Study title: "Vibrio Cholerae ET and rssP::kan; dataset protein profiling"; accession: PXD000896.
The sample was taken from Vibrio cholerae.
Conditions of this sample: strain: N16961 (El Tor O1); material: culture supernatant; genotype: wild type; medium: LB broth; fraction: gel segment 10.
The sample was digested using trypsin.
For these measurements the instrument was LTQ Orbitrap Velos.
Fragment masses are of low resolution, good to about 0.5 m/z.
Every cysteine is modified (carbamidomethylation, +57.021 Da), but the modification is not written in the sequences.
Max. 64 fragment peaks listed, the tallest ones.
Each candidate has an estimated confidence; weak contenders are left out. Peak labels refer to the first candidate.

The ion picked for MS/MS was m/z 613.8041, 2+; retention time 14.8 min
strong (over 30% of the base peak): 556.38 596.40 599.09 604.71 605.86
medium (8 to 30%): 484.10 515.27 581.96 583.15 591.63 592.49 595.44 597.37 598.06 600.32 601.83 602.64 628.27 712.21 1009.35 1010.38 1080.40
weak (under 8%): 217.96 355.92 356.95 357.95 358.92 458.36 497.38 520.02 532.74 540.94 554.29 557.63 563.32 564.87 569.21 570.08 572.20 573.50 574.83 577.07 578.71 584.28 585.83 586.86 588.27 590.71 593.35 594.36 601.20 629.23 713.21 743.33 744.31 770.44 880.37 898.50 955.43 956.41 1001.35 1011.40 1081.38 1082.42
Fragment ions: 217.96 is y2 +AK, 515.27 is y5 +PAE, 628.27 is y6 +I, 743.33 is y7 +D, 955.43 is y9 +PD, 556.38 is y10^2+ +R, 484.10 is b4, 599.09 is b5 +D, 712.21 is b6 +I, 880.37 is b8 +PA, 1009.35 is b9 +E, 1080.40 is b10 +A, 604.71 is p-18^2+, 629.23 is y6 isotope, 713.21 is b6 isotope, 744.31 is y7 isotope, 956.41 is y9 isotope, 1010.38 is b9 isotope, 1081.38 is b10 isotope
Suggested sequence: DRPDDIPAEAK, 0.99
Chemical formula: C51H83N15O20; Share of listed intensity explained: 52%; Bond coverage: 8 of 10; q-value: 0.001; Measured neutral mass: 1225.594 Da; Stretches of unproven order: P3-D4, P7-A8